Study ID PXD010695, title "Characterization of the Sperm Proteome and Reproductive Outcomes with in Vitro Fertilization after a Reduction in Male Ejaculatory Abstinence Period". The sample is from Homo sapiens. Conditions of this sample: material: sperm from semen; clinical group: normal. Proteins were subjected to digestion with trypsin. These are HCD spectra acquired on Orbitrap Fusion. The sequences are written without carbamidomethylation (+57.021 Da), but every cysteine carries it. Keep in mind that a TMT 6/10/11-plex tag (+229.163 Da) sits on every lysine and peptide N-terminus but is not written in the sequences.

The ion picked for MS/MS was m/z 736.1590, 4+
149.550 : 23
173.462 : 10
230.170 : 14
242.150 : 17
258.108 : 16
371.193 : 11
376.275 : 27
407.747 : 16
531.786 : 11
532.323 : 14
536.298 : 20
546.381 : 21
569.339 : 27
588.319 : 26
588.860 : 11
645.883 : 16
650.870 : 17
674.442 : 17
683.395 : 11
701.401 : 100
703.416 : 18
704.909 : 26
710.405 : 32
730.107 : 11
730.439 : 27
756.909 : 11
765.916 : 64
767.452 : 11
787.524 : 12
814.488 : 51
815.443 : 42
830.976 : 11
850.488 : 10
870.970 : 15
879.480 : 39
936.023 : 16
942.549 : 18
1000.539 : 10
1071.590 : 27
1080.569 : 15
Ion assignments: 376.275 -> y1 | 569.339 -> y6²⁺ | 650.870 -> y7²⁺ | 765.916 -> y9²⁺ | 815.443 -> y10²⁺ | 879.480 -> y11²⁺ | 936.023 -> y12²⁺ | 1000.539 -> y13²⁺ | 588.319 -> b4 | 701.401 -> b5 | 814.488 -> b6 | 942.549 -> b7 | 1071.590 -> b8 | 756.909 -> y9-H2O²⁺ | 870.970 -> y11-NH3²⁺ | 683.395 -> b5-H2O | 242.150 -> internal LQ | 258.108 -> internal QE | 371.193 -> internal LQE | 230.170 -> intact tag
Possible identities:
1) EAASILQELQVETYGSMEKK | 99%
Modified residues: only the fixed ones
Molecular formula: C121[13C]12H220N27[15N]3O41S
Theoretical neutral mass: 2940.6087 Da
Error: -0.6 ppm
Intensity explained: 63%
Bonds covered: 11 of 19
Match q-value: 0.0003
Organism: Homo sapiens